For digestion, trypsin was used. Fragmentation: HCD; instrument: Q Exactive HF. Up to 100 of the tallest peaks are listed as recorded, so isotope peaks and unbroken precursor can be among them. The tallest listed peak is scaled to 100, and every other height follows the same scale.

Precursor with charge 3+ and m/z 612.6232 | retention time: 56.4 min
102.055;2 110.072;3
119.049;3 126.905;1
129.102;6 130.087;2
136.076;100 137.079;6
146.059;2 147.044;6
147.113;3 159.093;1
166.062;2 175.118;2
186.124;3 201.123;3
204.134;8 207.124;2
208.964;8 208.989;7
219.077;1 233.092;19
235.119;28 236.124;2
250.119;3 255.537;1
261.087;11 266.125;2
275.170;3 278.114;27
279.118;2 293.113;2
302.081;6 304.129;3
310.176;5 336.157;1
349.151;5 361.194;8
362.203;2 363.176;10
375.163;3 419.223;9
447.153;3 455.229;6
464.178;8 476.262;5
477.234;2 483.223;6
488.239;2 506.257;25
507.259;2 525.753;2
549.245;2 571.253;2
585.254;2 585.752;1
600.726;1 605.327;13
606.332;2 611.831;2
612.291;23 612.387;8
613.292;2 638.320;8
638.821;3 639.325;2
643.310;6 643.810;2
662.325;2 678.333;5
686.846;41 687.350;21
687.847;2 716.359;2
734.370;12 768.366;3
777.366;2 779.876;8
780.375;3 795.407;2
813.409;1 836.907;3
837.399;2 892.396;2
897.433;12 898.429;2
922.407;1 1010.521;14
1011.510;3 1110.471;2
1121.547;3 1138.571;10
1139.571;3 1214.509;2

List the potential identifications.
1. YNADPHQLYEVSGSAGK [0.99]

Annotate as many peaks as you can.
Imm-E = 102.055, Imm-H = 110.072, y1-18 = 129.102, y1-17 = 130.087, Imm-Y = 136.076, Imm-Y+i = 137.079, y1 = 147.113, y2-18 = 186.124, y2 = 204.134, internal PH-28 = 207.124, internal PH = 235.119, internal PH+i = 236.124, a2 = 250.119, b2-17 = 261.087, internal HQ = 266.125, y3 = 275.170, b2 = 278.114, b2+i = 279.118, internal YE = 293.113, b3 = 349.151, y4 = 362.203, internal PHQ = 363.176, y5 = 419.223, b4-17 = 447.153, b4 = 464.178, internal PHQL = 476.262, y6 = 506.257, y6+i = 507.259, y7 = 605.327, y7+i = 606.332, y12^2 = 638.320, y12^2+i = 638.821, internal PHQLY = 639.325, y13-17^2 = 678.333, y13^2 = 686.846, y13^2+i = 687.350, y13^2+2i = 687.847, y8-18 = 716.359, y8 = 734.370, internal PHQLYE = 768.366, y15^2 = 779.876, y15^2+i = 780.375, y16^2 = 836.907, y9 = 897.433, y9+i = 898.429, b8-17 = 922.407, y10 = 1010.521, y11-17 = 1121.547, y11 = 1138.571, y11+i = 1139.571, b10-17 = 1214.509

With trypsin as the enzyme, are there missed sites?
None were missed.